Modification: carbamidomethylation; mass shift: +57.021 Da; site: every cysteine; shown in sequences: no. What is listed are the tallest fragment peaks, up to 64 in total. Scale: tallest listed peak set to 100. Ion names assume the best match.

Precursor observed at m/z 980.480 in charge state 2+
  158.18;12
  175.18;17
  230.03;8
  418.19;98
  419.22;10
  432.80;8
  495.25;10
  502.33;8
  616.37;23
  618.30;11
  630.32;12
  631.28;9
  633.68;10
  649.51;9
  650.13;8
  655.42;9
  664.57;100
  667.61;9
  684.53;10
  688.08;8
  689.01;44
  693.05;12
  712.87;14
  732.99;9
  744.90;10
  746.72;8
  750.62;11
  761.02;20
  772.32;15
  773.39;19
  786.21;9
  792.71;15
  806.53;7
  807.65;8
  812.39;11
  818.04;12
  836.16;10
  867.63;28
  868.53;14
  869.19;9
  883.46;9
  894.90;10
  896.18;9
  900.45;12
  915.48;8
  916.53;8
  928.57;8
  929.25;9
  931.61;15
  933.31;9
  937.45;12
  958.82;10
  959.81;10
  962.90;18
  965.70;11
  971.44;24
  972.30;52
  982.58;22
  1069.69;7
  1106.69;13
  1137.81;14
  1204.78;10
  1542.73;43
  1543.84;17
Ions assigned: y1 175.18, y4 418.19, y6 630.32, y7 786.21, y11^2+ 664.57, b13 1542.73, y1-NH3 158.18, y13^2+ or b13^2+ 772.32, p-H2O^2+ 971.44, p-NH3^2+ 972.30, y4 isotope 419.22
Best match: STVETDQWQVRPDGSVR
ID confidence: 99%
Modified residues: none
Formula: C82H130N26O30
Calculated mass: 1958.9446 Da
Explained intensity: 38%
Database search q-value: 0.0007
Measured neutral mass: 1958.945 Da

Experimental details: The biological source of the sample is Methylorubrum extorquens PA1. The sample: strain: PA1; material: bacterial cells. Digestion enzyme: trypsin. Instrument: Orbitrap Fusion (fragmentation by HCD). Expect fragment mass errors of up to 0.5 m/z.